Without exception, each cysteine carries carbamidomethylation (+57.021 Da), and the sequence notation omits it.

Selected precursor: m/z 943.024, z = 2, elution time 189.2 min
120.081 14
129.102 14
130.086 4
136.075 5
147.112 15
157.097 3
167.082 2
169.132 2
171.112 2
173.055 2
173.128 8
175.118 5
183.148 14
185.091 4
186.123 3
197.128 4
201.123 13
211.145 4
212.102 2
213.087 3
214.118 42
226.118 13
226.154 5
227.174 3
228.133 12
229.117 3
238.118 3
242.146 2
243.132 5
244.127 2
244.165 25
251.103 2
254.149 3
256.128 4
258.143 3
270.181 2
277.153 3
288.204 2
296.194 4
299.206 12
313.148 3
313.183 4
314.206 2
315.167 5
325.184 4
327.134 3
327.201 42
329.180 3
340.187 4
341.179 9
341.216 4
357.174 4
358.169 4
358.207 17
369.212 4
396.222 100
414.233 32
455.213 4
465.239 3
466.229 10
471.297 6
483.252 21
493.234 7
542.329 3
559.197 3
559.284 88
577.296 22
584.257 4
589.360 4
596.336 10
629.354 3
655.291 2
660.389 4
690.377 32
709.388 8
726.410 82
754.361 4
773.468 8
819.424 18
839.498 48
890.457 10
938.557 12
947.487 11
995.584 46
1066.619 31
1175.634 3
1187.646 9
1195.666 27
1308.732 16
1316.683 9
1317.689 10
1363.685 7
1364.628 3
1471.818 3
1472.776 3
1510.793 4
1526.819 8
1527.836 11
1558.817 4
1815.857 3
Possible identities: {"(carb)-GLISYLEAGVLPSALNPK": "high, 99%"}
PTMs: carbamylation on the N-terminus
Explained intensity: 81%
Source protein: Mitochondrial dynamics protein MIEF1 (MIEF1, Q9NQG6)
Species: Homo sapiens
Neutral mass: 1884.033 Da
Stretches of unproven order: G1-L2
Interpreted peaks:
ion	m/z
b4-H2O	396.222
b5-H2O	559.284
y7	726.410
y8	839.498
y10	995.584
b2	214.118
b3	327.201
b4	414.233
b6	690.377
y11	1066.619
y12	1195.666
y2	244.165
b5	577.296
int PSALN	483.252
b7	819.424
y3	358.207
y13	1308.732
y1	147.112
int LP-CO	183.148
y1-H2O	129.102
int IS	201.123
int LN	228.133
a3	299.206
y9	938.557
b15	1527.836
b9	947.487
b8	890.457
y3-NH3	341.179
y7-NH3	709.388
int IS-CO	173.128
y4	471.297
immonium Y	136.075
y2-H2O	226.154
int LE	243.132
int AGVL	341.216
int LIS-H2O	296.194
int LP	211.145
int EAGV	357.174
int PS	185.091
int LNP	325.184
int LPSA	369.212
int PSA	256.128
y1-NH3	130.086
int PSA-H2O	238.118
int LI	227.174
y14	1471.818
y5	542.329
int GV	157.097
int YL	277.153
a2	186.123
y6	629.354
int SY	251.103
int NP	212.102
int LIS	314.206
int PS-H2O	167.082
int GVL	270.181

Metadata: The sample is from Homo sapiens. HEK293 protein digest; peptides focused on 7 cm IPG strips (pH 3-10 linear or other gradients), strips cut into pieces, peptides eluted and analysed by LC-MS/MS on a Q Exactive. Recorded for this sample: run type: fraction series; strain: HEK293; material: cells; dose: 1 mg peptide; fraction: 01. Cleavage enzyme: trypsin. Dissociation method: HCD.